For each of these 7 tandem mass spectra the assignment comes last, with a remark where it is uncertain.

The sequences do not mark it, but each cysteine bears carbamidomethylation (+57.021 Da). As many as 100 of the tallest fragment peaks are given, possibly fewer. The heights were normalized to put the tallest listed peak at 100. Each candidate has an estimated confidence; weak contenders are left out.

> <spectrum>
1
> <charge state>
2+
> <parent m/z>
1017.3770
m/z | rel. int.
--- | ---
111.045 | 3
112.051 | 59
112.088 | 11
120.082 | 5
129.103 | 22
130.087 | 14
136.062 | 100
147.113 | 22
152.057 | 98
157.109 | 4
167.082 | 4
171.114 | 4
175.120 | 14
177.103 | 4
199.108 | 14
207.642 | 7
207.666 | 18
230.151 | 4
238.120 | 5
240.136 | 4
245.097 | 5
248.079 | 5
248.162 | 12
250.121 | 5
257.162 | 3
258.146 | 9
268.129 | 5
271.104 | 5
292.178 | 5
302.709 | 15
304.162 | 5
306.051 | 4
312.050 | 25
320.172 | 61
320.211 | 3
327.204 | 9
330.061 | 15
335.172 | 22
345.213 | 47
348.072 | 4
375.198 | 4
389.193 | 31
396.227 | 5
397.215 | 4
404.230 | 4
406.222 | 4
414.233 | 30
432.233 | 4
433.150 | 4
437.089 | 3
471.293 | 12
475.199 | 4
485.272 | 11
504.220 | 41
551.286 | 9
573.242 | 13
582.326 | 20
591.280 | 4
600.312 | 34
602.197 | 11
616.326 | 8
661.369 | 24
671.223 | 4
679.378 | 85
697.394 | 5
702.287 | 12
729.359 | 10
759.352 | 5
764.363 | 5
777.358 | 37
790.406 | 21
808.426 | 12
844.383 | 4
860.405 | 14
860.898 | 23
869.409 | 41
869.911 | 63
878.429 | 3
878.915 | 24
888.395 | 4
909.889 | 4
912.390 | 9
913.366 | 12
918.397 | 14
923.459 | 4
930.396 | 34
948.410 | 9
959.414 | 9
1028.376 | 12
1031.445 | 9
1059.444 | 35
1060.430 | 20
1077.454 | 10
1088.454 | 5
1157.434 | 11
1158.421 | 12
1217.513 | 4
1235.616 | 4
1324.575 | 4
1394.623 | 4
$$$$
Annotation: Imm-R-NH3 at 112.09, Imm-F at 120.08, y1-H2O at 157.11, y1 at 175.12, a2 at 177.10, y2 at 304.16, y3 at 375.20, b5-H3PO4 at 475.20, y5 at 600.31, y6 at 729.36, y7 at 844.38, y8 at 959.41, y9 at 1088.45, y10 at 1217.51
Assignment: GFSNS(+79.97)PM(+15.99)EEDDEPQAER
Posterior probability: 85%
Modifications: phosphorylation on S5 and oxidation on M7
Elemental formula: C78H117N22O38PS
Order taken from the database: G1-M7, P13-Q14

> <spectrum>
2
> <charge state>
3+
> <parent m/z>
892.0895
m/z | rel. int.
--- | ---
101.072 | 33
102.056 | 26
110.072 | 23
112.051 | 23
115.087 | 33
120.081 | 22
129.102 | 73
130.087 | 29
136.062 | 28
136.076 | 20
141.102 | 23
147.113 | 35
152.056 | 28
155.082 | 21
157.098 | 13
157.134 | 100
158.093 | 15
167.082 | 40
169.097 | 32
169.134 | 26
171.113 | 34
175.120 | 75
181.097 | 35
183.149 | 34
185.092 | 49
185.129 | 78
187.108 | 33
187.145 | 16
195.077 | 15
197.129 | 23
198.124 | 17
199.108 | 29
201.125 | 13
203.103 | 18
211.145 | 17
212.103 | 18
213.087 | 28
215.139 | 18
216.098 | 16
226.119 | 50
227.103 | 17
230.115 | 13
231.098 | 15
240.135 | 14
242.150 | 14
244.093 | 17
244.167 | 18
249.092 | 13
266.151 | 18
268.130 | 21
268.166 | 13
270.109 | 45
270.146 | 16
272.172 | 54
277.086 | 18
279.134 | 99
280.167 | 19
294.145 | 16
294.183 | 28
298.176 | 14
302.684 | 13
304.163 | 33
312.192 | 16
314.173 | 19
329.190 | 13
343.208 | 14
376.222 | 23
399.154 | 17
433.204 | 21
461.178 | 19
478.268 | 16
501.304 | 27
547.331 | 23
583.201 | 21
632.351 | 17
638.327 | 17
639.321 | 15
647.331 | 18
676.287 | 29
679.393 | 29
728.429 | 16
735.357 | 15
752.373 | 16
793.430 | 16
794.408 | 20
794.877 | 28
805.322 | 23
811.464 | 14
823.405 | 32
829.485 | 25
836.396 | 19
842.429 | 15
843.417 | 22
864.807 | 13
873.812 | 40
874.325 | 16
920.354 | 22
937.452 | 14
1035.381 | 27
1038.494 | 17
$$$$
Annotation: Imm-Q at 101.07, Imm-E at 102.06, y1-H2O at 129.10, y1-NH3 at 130.09, y1 at 147.11, b2-CH4SO at 213.09, a2 at 249.09, b2 at 277.09, y3 at 376.22, y6 at 735.36, b7-H3PO4 at 752.37, b8-H3PO4 at 823.41, y7 at 836.40, y8 at 937.45, y9 at 1038.49
Assignment: M(+15.99)EPS(+79.97)PVLAPITTTTTTTTTEETQK
Posterior probability: 40%
Alternative assignments: M(+15.99)EPSPVLAPITTT(+79.97)TTTTTTEETQK (15%); M(+15.99)EPSPVLAPITTTT(+79.97)TTTTTEETQK (10%); M(+15.99)EPSPVLAPITTTTT(+79.97)TTTTEETQK (10%)
Too few site-determining ions to place the modification firmly.

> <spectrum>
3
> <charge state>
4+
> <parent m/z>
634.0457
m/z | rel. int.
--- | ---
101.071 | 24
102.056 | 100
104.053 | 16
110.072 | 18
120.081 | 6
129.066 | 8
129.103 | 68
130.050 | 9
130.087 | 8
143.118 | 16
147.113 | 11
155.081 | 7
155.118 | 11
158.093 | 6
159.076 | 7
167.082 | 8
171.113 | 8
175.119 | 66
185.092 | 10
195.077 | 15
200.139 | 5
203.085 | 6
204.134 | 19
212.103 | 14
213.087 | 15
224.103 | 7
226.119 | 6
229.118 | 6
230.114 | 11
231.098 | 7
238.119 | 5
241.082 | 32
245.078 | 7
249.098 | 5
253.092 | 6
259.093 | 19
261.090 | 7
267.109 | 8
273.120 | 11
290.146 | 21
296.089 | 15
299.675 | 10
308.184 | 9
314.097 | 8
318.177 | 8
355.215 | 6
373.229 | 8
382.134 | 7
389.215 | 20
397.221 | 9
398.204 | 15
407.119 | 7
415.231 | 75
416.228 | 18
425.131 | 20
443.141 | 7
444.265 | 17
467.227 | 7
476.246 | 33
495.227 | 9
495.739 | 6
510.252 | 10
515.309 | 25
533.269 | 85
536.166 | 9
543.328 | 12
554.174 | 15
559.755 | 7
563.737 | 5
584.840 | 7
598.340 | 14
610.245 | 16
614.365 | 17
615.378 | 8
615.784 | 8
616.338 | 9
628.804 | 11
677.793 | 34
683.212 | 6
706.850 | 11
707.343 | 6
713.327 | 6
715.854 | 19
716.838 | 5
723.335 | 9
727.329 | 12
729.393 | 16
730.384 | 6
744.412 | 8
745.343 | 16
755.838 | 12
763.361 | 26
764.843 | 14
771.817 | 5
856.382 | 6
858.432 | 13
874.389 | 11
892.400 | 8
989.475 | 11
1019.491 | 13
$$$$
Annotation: Imm-E at 102.06, Imm-H at 110.07, y1-NH3 at 158.09, y1 at 175.12, b2 at 229.12, y4-NH3 2+ at 230.11, y2-NH3 at 273.12, y2 at 290.15, int. DEH at 382.13, y3 at 389.22, b8-NH3 2+ at 467.23, y4 at 476.25, b9-H3PO4 2+ at 510.25, y5 at 533.27, b5 at 610.25, b12-H2O 2+ at 677.79, b14-H3PO4 2+ at 715.85, b6 at 723.34, b13-H2O 2+ at 727.33, y7-H2O at 745.34, b14-H2O 2+ at 755.84, y7 at 763.36, b14 2+ at 764.84, y8-H2O at 874.39, y8 at 892.40, b9-H3PO4 at 1019.49
Assignment: IDEHDIARS(+79.97)PGTVGLEETGSVDR
Posterior probability: 90%
Alternative assignments: IDEHDIARSPGT(+79.97)VGLEETGSVDR (10%)
Too few site-determining ions to place the modification firmly.
Modifications: phosphorylation on S9
Elemental formula: C101H166N31O43P
Order taken from the database: I1-D2, E3-D5, A7-G14, E17-T18

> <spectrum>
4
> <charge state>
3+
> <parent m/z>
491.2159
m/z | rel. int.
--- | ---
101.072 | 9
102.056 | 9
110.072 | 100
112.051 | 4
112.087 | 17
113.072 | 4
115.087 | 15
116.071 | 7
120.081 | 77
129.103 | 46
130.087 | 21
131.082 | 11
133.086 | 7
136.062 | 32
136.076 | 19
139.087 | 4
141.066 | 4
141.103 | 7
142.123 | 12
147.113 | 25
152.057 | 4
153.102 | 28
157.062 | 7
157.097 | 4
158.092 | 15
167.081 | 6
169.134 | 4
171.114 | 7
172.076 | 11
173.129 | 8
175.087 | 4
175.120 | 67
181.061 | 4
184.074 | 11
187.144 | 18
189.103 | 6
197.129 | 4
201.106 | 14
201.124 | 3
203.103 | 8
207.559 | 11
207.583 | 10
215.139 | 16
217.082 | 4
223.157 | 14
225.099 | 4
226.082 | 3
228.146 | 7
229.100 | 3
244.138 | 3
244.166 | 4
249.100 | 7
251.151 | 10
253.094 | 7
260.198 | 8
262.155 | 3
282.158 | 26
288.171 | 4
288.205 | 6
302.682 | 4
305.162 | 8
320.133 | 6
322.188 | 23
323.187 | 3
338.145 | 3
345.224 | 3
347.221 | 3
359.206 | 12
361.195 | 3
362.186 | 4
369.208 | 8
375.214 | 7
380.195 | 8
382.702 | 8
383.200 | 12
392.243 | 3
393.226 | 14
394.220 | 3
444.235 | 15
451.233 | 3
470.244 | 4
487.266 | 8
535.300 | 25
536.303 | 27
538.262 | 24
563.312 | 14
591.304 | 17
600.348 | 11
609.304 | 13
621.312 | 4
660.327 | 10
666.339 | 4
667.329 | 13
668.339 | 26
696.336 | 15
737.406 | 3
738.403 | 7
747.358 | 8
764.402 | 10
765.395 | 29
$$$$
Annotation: Imm-E at 102.06, Imm-R-NH3 at 112.09, Imm-F at 120.08, y1-NH3 at 158.09, y1 at 175.12, b2 at 228.15, y2-NH3 at 305.16, y2 at 322.19, a3 at 347.22, b3 at 375.21, b4-H3PO4 at 444.24, y3 at 451.23, y4 at 538.26, b5-H3PO4 at 591.30, y5 at 609.30, y6 at 696.34
Assignment: RAFS(+79.97)FSSASEFR
Posterior probability: 95%
Modifications: phosphorylation on S4
Elemental formula: C62H91N18O22P
Order taken from the database: R1-A2, S4-S6

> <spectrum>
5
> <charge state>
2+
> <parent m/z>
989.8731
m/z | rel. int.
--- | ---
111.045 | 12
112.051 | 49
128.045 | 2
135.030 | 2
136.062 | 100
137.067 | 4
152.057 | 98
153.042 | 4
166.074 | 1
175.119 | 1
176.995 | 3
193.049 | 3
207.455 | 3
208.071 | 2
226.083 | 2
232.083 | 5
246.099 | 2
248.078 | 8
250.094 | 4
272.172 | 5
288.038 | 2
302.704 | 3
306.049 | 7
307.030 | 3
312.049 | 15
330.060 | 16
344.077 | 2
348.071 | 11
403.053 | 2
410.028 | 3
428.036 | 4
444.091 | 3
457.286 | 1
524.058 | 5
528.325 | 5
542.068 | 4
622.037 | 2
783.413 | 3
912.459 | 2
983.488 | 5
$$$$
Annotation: y1 at 175.12, y2 at 272.17, y4 at 457.29, y5 at 528.33, y8-H3PO4 at 783.41, y9-H3PO4 at 912.46, y10-H3PO4 at 983.49
Assignment: AS(+79.97)NDDESVAEAS(+79.97)DAGKPR
Posterior probability: 65%
Alternative assignments: ASNDDES(+79.97)VAEAS(+79.97)DAGKPR (25%)
Too few site-determining ions to place the modification firmly.

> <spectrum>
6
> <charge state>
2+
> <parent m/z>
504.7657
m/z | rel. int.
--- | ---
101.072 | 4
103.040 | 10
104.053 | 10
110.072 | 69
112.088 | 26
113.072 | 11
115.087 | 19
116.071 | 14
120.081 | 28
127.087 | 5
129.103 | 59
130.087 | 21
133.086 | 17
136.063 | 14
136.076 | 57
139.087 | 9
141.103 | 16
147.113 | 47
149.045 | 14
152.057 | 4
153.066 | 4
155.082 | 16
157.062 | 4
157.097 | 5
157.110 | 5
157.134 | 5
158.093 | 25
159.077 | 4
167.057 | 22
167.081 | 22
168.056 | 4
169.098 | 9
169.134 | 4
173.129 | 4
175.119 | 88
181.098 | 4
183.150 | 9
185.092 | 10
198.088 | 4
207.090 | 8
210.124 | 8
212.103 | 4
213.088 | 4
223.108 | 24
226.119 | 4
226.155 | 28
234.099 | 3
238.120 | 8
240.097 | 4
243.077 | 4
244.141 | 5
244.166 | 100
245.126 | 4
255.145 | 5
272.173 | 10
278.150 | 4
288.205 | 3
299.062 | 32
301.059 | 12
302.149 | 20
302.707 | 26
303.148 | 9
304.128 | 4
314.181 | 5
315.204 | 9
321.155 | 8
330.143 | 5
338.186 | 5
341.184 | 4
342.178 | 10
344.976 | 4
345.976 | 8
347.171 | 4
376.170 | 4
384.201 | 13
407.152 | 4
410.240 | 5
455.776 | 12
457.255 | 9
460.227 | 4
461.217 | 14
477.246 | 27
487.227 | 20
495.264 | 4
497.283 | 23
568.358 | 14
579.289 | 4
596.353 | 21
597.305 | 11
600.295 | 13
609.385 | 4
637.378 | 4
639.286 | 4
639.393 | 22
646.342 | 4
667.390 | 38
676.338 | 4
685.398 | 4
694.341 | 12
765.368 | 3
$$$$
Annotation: Imm-R-NH3 at 112.09, y1-H2O at 129.10, y1-NH3 at 130.09, y1 at 147.11, y2-H2O at 226.16, y2 at 244.17, y3 at 315.20, b4-H3PO4 at 384.20, precursor-H3PO4 2+ at 455.78, b5-H3PO4 at 497.28, b6-H3PO4 at 596.35, b7-H3PO4 at 667.39, y6-H2O at 676.34, b7 at 765.37
Assignment: RASS(+79.97)IVAPK
Posterior probability: 55%
Alternative assignments: RAS(+79.97)SIVAPK (40%)
Too few site-determining ions to place the modification firmly.

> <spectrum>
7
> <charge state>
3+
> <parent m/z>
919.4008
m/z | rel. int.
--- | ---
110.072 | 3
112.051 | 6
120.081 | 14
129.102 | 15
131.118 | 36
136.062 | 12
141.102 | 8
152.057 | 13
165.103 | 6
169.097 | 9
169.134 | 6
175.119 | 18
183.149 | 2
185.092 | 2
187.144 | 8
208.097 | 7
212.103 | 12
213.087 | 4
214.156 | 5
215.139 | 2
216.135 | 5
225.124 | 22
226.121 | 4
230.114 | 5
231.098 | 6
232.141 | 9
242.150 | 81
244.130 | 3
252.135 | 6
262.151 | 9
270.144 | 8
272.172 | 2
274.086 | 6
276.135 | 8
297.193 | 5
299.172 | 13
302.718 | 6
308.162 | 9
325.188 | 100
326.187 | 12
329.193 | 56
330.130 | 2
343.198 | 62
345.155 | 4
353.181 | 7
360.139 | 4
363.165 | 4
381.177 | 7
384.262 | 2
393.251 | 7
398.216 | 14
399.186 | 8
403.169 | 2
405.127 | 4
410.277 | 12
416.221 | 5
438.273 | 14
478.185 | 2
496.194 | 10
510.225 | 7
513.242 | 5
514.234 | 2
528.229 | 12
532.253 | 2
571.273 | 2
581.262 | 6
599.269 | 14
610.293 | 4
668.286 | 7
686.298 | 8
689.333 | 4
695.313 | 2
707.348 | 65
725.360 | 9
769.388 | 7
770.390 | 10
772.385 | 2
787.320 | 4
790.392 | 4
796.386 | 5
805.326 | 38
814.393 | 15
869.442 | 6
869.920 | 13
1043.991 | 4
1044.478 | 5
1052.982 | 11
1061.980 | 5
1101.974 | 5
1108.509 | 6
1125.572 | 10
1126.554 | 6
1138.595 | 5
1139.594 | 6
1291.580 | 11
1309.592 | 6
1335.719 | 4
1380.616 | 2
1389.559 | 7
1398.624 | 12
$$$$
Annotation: int. PA-CO at 141.10, y3 2+ at 165.10, int. PA at 169.10, y1 at 175.12, int. PS at 185.09, int. TI-CO at 187.14, int. QT-H2O at 212.10, int. PD at 213.09, a2 at 214.16, int. TI at 215.14, int. SK at 216.14, b2-NH3 at 225.12, int. QT at 230.11, int. TE at 231.10, y2 at 232.14, b2 at 242.15, int. PAT-H2O at 252.14, int. PAT at 270.14, b3-H2O at 325.19, y3 at 329.19, int. EEA at 330.13, b3 at 343.20, int. TEE at 360.14, y4-H3PO4 at 398.22, int. PATE at 399.19, y7 2+ at 403.17, b4-H2O at 438.27, y4-H2O at 478.19, y4 at 496.19, y5-H3PO4 at 513.24, int. PATEE at 528.23, int. PATEEA at 599.27, y6-H3PO4 at 610.29, y7-H3PO4 at 707.35, y7-H2O at 787.32, y7 at 805.33, y21-H3PO4 2+ at 1101.97, y13-H3PO4 at 1389.56
Assignment: LQTIPATEEASKPSGMET(+79.97)PPDS(+79.97)PGR
Posterior probability: 75%
Alternative assignments: LQTIPATEEAS(+79.97)KPSGMETPPDS(+79.97)PGR (10%)
Too few site-determining ions to place the modification firmly.

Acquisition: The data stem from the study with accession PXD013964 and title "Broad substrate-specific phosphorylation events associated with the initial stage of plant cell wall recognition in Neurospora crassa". Sample organism: Neurospora crassa. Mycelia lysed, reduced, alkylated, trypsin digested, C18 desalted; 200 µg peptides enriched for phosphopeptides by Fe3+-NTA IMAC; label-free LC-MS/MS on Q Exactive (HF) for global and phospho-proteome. Digestion was done with trypsin.